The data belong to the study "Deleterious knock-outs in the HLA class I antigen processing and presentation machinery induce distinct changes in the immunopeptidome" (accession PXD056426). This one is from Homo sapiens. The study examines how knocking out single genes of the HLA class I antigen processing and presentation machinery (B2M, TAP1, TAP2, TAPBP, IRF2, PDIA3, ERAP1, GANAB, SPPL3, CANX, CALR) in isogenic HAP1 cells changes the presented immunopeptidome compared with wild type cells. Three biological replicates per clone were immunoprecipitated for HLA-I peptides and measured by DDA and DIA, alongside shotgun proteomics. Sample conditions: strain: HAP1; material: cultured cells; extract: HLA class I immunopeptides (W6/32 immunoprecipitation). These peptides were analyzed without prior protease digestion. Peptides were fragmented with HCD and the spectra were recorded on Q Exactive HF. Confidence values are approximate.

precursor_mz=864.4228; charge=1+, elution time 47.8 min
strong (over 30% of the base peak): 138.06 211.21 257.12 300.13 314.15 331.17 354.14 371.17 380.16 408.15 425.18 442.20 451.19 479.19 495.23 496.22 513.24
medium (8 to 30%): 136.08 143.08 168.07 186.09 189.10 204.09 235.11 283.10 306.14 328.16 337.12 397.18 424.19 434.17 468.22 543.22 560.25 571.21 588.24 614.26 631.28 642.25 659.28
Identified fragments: 143.08 -> b2 | 257.12 -> b3 | 314.15 -> b4 | 442.20 -> b5 | 513.24 -> b6 | 424.19 -> b5-H2O | 425.18 -> b5-NH3 | 495.23 -> b6-H2O | 496.22 -> b6-NH3 | 659.28 -> b7-NH3 | 300.13 -> internal NGQ | 306.14 -> internal AYA | 371.17 -> internal ANGQ | 136.08 -> imm. Y
Shortlist:
* AANGQAYAV (98%)
Mods: none
Molecular formula: C37H57N11O13
Error: +2.1 ppm
Backbone bonds with an ion: 5 of 8
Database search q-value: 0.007
Source protein: Pleckstrin homology domain-containing family B member 2 (PLEKHB2, Q96CS7)
Precursor neutral mass: 863.416 Da
Order not shown by the fragments: Y7-V9